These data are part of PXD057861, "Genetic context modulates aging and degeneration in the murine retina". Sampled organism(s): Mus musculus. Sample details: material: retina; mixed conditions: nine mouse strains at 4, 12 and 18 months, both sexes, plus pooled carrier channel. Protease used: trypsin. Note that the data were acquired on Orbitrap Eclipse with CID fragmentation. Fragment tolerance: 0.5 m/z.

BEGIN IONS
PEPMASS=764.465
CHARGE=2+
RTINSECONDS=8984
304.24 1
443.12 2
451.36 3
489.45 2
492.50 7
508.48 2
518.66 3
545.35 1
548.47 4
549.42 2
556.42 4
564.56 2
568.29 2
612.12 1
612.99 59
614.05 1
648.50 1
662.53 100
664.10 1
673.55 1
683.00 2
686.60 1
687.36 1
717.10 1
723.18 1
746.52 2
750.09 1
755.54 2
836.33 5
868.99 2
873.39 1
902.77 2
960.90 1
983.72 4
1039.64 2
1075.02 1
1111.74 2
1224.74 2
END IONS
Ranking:
1. [TMTpro]-AIGPQLVQLVW	80%
Measured neutral mass: 1526.915 Da
Ions assigned: b7 at 983.72; b9 at 1224.74